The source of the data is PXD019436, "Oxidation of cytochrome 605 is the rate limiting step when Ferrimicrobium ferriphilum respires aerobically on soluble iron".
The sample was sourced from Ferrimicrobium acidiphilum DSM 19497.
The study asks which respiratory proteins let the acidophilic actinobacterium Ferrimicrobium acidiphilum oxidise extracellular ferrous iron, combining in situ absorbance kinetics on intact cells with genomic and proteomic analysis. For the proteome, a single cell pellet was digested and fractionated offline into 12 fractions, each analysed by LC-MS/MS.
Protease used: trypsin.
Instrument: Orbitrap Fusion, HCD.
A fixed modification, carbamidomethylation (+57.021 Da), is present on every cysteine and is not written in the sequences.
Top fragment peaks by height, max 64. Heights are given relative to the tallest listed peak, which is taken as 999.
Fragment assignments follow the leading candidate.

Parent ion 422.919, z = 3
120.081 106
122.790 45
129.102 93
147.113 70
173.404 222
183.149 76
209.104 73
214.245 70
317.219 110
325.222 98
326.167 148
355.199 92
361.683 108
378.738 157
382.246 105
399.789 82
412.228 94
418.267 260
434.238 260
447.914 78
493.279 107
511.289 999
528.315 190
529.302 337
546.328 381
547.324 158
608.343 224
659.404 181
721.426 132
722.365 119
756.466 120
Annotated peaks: b5 at 511.29 | y5 at 546.33 | y5-NH3 at 529.30 | y4 at 418.27 | b6 at 608.34 | y5-H2O at 528.32 | y6 at 659.40 | y7²⁺ at 378.74 | b7 at 721.43 | y7 at 756.47 | y3 at 317.22 | b5-H2O at 493.28 | b4 at 382.25 | b3 at 325.22 | y1-H2O at 129.10 | y1 at 147.11
Rank 1: KPVGEPLQTGIK
Chance of being right: 99%
PTMs: none
Molecular formula: C57H99N15O17
Calculated mass: 1265.7343 Da
Share of listed intensity explained: 67%